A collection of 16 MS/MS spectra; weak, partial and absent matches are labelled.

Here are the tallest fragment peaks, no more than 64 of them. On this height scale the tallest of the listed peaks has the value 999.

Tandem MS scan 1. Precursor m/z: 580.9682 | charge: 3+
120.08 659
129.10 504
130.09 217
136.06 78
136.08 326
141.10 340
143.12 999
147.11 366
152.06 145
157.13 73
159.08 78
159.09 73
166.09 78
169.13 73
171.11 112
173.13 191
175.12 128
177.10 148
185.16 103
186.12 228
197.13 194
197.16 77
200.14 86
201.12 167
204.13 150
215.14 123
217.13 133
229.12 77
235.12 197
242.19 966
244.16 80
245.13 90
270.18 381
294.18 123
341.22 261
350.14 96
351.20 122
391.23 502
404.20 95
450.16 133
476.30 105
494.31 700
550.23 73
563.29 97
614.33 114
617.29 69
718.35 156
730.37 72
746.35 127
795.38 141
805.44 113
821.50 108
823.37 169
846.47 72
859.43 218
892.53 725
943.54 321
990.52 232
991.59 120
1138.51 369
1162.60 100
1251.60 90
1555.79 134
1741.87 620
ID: [Carbamidomethyl]-KAQDEGHLSDIVPFK, tentative; else KAQDEGH[Carbamidomethyl]LSDIVPFK, doubtful; else K[Carbamidomethyl]AQDEGHLSDIVPFK, doubtful; else KAQDE[Carbamidomethyl]GHLSDIVPFK, doubtful
Positional isomers that this scan does not fully resolve.
Assignments for the leading candidate: b2-H2O^2+ (120.08); y1-H2O (129.10); y1-NH3 (130.09); y1 (147.11); b1 (186.12); y2 (294.18); y3 (391.23); b11-H2O^2+ (617.29); a7 (795.38); y7 (805.44); b7 (823.37); b10 (1138.51); b11 (1251.60); y14 (1555.79)

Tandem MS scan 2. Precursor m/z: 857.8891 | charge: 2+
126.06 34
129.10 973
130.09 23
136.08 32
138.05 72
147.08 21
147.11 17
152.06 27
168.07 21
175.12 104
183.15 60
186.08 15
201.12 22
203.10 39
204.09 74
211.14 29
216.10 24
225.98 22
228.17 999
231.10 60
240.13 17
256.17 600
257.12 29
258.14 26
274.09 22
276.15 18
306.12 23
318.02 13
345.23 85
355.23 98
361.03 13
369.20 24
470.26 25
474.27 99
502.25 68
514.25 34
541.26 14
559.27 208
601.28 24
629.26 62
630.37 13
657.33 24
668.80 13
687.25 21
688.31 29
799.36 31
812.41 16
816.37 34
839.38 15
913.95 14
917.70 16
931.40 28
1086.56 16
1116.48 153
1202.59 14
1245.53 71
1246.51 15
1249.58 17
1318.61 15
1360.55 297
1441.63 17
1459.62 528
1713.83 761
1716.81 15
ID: [Carbamidomethyl]-VVVDEGQDQEGPEEK, tentative
Assignments: a1 (129.10); y1-NH3 (130.09); y1 (147.11); a2 (228.17); b2 (256.17); y2-H2O (258.14); y2 (276.15); b3 (355.23); b4 (470.26); y4 (502.25); y5-H2O (541.26); y5 (559.27); y6 (688.31); y7-NH3 (799.36); y7 (816.37); y8 (931.40); y10 (1116.48); y11 (1245.53); y12 (1360.55); y13-H2O (1441.63); y13 (1459.62)

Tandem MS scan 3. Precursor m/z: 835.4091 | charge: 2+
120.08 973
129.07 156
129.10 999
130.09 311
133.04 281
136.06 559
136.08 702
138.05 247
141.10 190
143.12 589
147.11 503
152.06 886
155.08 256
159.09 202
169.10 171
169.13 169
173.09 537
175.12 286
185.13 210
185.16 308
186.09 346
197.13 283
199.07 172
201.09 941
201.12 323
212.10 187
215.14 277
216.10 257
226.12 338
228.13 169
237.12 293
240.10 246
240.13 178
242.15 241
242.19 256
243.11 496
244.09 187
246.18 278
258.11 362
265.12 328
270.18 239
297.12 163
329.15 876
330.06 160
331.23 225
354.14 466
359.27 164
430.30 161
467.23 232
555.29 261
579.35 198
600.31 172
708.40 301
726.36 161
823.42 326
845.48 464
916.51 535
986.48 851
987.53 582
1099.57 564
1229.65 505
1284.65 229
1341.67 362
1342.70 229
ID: AEQGGQIYDEGYLVK, confident
Assignments: y1-H2O (129.10); y1-NH3 (130.09); immonium Y (136.08); y1 (147.11); a2 (173.09); b2 (201.09); internal QGG (243.11); y2 (246.18); b3 (329.15); y3 (359.27); y5 (579.35); y13-H2O^2+ (726.36); y7 (823.42); y8 (986.48); y9 (1099.57); y11 (1284.65); y12 (1341.67)

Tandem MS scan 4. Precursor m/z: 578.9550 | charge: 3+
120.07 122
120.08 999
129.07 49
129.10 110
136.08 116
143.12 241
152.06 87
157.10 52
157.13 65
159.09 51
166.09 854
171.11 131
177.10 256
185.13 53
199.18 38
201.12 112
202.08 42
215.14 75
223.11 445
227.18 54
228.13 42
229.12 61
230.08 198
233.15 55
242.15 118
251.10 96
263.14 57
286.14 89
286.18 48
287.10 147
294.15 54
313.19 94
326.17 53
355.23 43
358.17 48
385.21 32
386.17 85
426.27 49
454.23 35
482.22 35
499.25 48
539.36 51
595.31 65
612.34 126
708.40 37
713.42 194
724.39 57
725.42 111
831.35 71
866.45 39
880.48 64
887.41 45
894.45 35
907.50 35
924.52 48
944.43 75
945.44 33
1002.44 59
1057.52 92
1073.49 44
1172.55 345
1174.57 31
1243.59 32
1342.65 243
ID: VADYMNHLIDIGVAGF, confident
Assignments: immonium F (120.08); internal AG (129.07); internal GV-CO (129.10); immonium Y (136.08); a2 (143.12); internal GV (157.10); y1 (166.09); b2 (171.11); internal LI-CO (199.18); internal ID-CO (201.12); y2 (223.11); internal LI (227.18); internal GVA (228.13); internal ID (229.12); b3 (286.14); y3 (294.15); internal DIGV (385.21); b7 (831.35); b8 (944.43); b9 (1057.52); b10 (1172.55); b12 (1342.65)

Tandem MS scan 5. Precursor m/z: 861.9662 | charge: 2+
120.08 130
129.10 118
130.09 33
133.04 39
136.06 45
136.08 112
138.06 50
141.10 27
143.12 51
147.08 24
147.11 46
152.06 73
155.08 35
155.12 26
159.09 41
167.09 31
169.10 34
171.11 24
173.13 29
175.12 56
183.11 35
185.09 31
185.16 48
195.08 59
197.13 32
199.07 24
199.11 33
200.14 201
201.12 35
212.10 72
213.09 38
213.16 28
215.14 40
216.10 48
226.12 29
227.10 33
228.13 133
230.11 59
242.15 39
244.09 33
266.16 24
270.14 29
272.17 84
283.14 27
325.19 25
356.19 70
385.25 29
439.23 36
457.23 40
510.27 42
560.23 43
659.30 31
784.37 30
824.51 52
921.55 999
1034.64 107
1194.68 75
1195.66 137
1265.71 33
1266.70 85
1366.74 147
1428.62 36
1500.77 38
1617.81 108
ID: NIQTAC[Carbamidomethyl]LPPAGTILPR at M+1, fairly confident
Assignments: immonium C(cam) (133.04); internal PA-CO (141.10); internal PA (169.10); y1 (175.12); internal TI-H2O (197.13); a2 (200.14); internal QT-H2O (212.10); internal TI (215.14); internal PAG (226.12); b2 (228.13); internal QT (230.11); internal IQ (242.15); y2 (272.17); b3 (356.19); y3 (385.25); b4-H2O (439.23); b4 (457.23); b5-H2O (510.27); b7-NH3 (784.37); y8 (824.51); y9 (921.55); y10 (1034.64); y11 (1194.68); y12 (1265.71); y13 (1366.74)

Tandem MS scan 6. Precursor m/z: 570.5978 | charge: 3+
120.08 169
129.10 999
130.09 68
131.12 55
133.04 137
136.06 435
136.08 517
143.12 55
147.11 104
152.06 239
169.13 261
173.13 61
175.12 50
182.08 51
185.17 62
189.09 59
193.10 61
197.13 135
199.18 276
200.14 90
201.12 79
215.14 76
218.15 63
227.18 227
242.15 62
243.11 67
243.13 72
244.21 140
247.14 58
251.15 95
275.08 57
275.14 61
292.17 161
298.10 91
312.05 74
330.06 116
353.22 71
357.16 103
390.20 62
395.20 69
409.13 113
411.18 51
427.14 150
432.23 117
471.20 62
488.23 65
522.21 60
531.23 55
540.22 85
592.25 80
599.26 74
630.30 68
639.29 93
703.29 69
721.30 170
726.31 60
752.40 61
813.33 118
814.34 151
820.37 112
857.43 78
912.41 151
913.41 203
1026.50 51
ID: YKPVC[Carbamidomethyl]NQVEC[Carbamidomethyl]HLY, fairly confident
Assignments: immonium C(cam) (133.04); immonium Y (136.08); y1 (182.08); b2-NH3 (275.14); b2 (292.17); y3 (432.23); y4 (592.25); b5-H2O (630.30); y5-H2O (703.29); y5 (721.30); y6 (820.37)

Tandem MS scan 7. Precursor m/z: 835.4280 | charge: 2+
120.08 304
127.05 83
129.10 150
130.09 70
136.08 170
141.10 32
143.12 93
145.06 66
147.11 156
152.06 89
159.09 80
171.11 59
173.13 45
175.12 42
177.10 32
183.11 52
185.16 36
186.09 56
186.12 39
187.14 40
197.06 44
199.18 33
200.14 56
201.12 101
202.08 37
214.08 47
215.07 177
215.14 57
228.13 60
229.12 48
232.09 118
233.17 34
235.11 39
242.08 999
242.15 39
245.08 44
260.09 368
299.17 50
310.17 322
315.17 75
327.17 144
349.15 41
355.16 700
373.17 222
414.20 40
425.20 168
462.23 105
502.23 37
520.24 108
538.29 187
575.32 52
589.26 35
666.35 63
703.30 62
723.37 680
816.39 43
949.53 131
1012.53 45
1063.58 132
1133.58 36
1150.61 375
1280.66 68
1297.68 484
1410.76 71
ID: [Carbamidomethyl]-DSIFSNLIGQLDYK, tentative; else D[Carbamidomethyl]SIFSNLIGQLDYK, doubtful
Positional isomers that this scan does not fully resolve.
Assignments for the leading candidate: immonium F (120.08); y1-H2O (129.10); y1-NH3 (130.09); immonium Y (136.08); internal IG-CO (143.12); a1 (145.06); y1 (147.11); internal IG (171.11); internal SI-CO (173.13); internal SI-H2O (183.11); internal GQ (186.09); internal NL-CO (200.14); internal SI (201.12); internal SN (202.08); internal NL (228.13); internal LD (229.12); a2 (232.09); internal FS (235.11); b2-H2O (242.08); internal QL (242.15); b2 (260.09); internal IGQ (299.17); y2 (310.17); internal SNL (315.17); internal FSN (349.15); b3-H2O (355.16); b3 (373.17); internal GQLD (414.20); y3 (425.20); internal IFSN (462.23); b4-H2O (502.23); b4 (520.24); y4 (538.29); b5-H2O (589.26); y5 (666.35); b6-H2O (703.30); y6 (723.37); b7-H2O (816.39); y8 (949.53); y9 (1063.58); y10-NH3 (1133.58); y10 (1150.61); y11-NH3 (1280.66); y11 (1297.68); y12 (1410.76)

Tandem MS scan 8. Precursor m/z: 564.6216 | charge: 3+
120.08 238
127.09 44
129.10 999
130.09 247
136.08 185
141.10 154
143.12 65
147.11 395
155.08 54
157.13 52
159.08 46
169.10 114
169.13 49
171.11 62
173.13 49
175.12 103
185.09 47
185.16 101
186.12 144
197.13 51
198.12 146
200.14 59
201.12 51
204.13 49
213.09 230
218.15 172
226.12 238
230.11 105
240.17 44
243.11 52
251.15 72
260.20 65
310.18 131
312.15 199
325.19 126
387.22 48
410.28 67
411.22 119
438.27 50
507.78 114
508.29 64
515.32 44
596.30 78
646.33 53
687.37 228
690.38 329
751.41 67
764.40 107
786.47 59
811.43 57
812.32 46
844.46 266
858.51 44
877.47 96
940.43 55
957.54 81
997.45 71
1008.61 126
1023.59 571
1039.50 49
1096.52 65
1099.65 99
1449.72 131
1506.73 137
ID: [Carbamidomethyl]-GKPDVVVKEDEEYK, doubtful; else GKPDVVVK[Carbamidomethyl]EDEEYK, doubtful; else GKPD[Carbamidomethyl]VVVKEDEEYK, doubtful
Positional isomers that this scan does not fully resolve.
Assignments for the leading candidate: y1-H2O (129.10); y1-NH3 (130.09); immonium Y (136.08); y1 (147.11); b2-NH3 (226.12); y2 (310.18); y6 (812.32); y7 (940.43); y8 (1039.50); y12 (1449.72)

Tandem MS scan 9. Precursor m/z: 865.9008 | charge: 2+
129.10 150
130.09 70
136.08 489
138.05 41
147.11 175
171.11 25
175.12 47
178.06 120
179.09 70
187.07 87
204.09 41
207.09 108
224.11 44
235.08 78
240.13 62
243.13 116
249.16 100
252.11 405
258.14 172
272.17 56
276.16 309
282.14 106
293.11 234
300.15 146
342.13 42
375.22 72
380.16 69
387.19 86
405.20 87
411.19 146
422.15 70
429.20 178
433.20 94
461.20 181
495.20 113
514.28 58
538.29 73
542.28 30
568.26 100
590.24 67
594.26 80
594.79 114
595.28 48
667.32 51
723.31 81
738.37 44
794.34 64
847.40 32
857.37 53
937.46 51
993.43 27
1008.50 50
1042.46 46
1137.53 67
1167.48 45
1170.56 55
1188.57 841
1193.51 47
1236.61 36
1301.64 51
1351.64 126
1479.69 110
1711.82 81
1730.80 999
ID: [Carbamidomethyl]-GHQDVEAAQAEYVEK, tentative; else GH[Carbamidomethyl]QDVEAAQAEYVEK, doubtful
Positional isomers that this scan does not fully resolve.
Assignments for the leading candidate: y1-H2O (129.10); y1-NH3 (130.09); immonium Y (136.08); y1 (147.11); a2 (224.11); b2 (252.11); y2-H2O (258.14); y2 (276.16); internal VEA-H2O (282.14); internal VEA (300.15); y3 (375.22); b3 (380.16); b4 (495.20); y4 (538.29); b5 (594.26); y5 (667.32); b6 (723.31); y6 (738.37); b7 (794.34); y8 (937.46); b9 (993.43); y9 (1008.50); y10 (1137.53); b11 (1193.51); y11 (1236.61); y12 (1351.64); y13 (1479.69); prec (1730.80)

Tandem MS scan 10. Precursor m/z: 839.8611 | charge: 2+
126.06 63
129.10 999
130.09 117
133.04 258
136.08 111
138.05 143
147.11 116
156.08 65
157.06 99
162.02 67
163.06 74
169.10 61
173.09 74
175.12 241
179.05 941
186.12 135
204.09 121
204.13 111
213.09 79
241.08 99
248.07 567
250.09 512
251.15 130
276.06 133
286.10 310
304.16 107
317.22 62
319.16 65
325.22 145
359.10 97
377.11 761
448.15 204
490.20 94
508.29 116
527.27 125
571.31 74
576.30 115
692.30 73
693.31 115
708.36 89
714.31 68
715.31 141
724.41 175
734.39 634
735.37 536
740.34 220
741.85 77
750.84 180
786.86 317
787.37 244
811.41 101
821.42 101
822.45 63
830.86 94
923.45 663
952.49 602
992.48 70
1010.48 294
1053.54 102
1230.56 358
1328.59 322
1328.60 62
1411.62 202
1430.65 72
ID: KGSGGSEHVLTC[Carbamidomethyl]DTAC[Carbamidomethyl], fairly confident
Assignments: immonium C(cam) (133.04); b2-NH3 (169.10); y1 (179.05); b2 (186.12); y2 (250.09); internal TC[Carbamidomethyl]D-H2O (359.10); internal TC[Carbamidomethyl]D (377.11); y4-H2O (448.15); internal LTC[Carbamidomethyl]D (490.20); b11^2+ (527.27); b14^2+ (715.31); b8 (740.34); b15-H2O^2+ (741.85); b15^2+ (750.84); prec-H2O^2+ (830.86); b10 (952.49); b11 (1053.54); b13 (1328.59); b14-H2O (1411.62)

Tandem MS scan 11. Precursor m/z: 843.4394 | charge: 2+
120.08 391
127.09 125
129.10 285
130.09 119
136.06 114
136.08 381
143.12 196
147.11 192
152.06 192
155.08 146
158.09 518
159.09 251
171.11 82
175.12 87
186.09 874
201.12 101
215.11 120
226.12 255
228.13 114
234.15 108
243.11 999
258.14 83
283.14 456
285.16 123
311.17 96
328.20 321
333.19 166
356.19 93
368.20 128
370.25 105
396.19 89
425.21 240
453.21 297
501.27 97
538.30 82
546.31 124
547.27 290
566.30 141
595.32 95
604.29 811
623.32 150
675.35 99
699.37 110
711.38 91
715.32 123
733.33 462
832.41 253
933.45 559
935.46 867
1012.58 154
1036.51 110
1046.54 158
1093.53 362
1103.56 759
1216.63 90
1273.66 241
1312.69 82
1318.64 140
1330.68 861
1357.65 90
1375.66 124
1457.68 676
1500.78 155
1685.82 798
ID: [Carbamidomethyl]-GAGIGGLGITVEGPSESK, doubtful
Assignments: internal GP-CO (127.09); y1-H2O (129.10); y1-NH3 (130.09); internal GI-CO (143.12); y1 (147.11); internal GP (155.08); a2 (158.09); internal GI (171.11); b2 (186.09); internal TV (201.12); a3 (215.11); internal GIG (228.13); y2 (234.15); b3 (243.11); internal GIGG (285.16); a4 (328.20); b4 (356.19); y5 (547.27); y6 (604.29); y7-H2O (715.32); y7 (733.33); y8 (832.41); y9 (933.45); y10 (1046.54); y11 (1103.56); y13 (1273.66); y14 (1330.68); y16 (1500.78)

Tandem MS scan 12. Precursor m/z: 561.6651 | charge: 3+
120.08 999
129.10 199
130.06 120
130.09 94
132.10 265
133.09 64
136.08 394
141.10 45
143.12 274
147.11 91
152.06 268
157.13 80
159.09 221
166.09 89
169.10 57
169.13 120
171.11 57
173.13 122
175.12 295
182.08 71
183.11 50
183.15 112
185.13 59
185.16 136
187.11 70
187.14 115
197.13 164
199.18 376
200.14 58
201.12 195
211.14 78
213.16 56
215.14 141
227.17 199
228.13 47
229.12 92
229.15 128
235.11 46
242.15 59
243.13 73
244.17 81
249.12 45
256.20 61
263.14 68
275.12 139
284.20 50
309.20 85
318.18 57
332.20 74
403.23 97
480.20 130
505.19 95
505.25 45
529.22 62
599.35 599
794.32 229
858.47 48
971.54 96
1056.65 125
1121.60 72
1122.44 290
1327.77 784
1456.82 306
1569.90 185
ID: ILEPGLNVLIPVLDR with a sodium ion in place of a proton (+21.982 Da) (unlocalised), fairly confident
Assignments: y1 (175.12); a2 (199.18); b2 (227.17); y3 (403.23); y5 (599.35); b8 (858.47); b9 (971.54); y13 (1456.82); y14 (1569.90)

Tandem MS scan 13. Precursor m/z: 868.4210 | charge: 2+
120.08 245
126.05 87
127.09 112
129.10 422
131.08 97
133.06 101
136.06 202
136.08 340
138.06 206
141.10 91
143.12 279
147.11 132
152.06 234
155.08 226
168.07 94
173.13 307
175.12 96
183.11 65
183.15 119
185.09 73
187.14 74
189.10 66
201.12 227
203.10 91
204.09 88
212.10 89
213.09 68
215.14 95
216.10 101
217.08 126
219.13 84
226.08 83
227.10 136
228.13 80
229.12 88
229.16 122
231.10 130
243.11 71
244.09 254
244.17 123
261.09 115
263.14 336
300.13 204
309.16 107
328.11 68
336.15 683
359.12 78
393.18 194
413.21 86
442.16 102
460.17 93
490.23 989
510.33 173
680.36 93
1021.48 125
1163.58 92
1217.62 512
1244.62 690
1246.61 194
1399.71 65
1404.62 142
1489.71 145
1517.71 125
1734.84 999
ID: DQDTLSQHGIHDGLTV, leaning
Assignments: y2-H2O (201.12); a2 (216.10); y2 (219.13); b2-H2O (226.08); b2 (244.09); b3 (359.12); b4-H2O (442.16); b4 (460.17); y13-H2O^2+ (680.36); y11 (1163.58); b13 (1404.62); a14 (1489.71); b14 (1517.71)

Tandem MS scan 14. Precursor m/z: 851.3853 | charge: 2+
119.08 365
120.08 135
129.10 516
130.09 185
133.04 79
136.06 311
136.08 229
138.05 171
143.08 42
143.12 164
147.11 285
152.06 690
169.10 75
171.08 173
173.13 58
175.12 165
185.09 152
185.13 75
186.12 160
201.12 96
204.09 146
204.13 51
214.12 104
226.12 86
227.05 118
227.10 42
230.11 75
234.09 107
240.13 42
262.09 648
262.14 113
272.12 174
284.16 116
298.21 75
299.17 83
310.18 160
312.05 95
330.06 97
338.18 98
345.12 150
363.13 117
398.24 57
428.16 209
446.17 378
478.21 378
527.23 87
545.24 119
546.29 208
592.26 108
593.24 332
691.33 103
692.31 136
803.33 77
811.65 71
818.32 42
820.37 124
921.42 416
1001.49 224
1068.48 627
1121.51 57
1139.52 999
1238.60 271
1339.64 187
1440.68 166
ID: TC[Carbamidomethyl]TTVAFTQVN[Deamidated]SEDK, fairly confident; else TC[Carbamidomethyl]TTVAFTQ[Deamidated]VNSEDK, doubtful
Positional isomers that this scan does not fully resolve.
Assignments for the leading candidate: immonium F (120.08); y1-H2O (129.10); y1-NH3 (130.09); immonium C(cam) (133.04); y1 (147.11); internal TV-CO (173.13); internal TV (201.12); internal TQ (230.11); a2 (234.09); b2 (262.09); y2 (262.14); b3-H2O (345.12); b3 (363.13); b4-H2O (446.17); y4 (478.21); b5-H2O (545.24); y5 (593.24); y6 (692.31); y7 (820.37); y8 (921.42); y9 (1068.48); y10-H2O (1121.51); y10 (1139.52); y11 (1238.60); y12 (1339.64); y13 (1440.68)

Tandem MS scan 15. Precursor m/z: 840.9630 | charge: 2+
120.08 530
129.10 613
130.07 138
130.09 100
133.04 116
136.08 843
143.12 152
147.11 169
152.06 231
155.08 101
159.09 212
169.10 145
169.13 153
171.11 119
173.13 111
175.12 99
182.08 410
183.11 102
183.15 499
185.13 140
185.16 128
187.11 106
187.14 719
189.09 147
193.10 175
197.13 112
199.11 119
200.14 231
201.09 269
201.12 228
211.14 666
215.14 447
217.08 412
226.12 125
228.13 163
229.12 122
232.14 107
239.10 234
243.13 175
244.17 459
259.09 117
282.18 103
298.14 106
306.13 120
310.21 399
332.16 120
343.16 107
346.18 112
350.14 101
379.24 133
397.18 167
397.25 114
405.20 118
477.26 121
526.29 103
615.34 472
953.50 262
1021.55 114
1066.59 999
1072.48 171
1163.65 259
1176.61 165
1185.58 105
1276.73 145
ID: TPDKLQQAALPIVSEA, leaning
Assignments: a2 (171.11); b2 (199.11); y2-H2O (201.09); internal ALP (282.18); y3 (306.13); internal PIV (310.21); internal PIVS (397.25); y4 (405.20); b9^2+ (477.26); y6 (615.34); b9 (953.50); b10 (1066.59); b11 (1163.65); b12 (1276.73)

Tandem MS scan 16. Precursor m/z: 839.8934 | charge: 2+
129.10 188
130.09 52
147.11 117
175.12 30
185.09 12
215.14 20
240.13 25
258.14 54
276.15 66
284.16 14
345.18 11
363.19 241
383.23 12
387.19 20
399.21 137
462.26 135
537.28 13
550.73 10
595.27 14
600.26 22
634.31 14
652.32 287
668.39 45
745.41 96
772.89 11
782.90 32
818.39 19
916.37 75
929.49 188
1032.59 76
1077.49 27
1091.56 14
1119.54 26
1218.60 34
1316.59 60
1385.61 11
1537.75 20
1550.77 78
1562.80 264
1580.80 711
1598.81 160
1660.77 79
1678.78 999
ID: AGGGRPSS[Phospho]PSPSVVSEK, leaning; else AGGGRPS[Phospho]SPSPSVVSEK, doubtful
Positional isomers that this scan does not fully resolve.
Assignments for the leading candidate: y1-H2O (129.10); y1-NH3 (130.09); y1 (147.11); y2-H2O (258.14); y2 (276.15); internal PSV (284.16); y3-H2O (345.18); y3 (363.19); internal PSVV (383.23); b5 (399.21); y4 (462.26); b12-H2O^2+ (550.73); b13-H2O^2+ (600.26); b8-H3PO4 (652.32); y7 (745.41); b10-H2O (916.37); y9 (929.49); b14 (1316.59); b15-H2O (1385.61); prec (1678.78)

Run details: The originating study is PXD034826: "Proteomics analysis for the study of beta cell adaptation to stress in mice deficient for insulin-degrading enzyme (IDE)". Species: Mus musculus. Peptides were produced with trypsin as the protease. Run on timsTOF. The software merged each recognised isotope cluster into one peak at charge 1.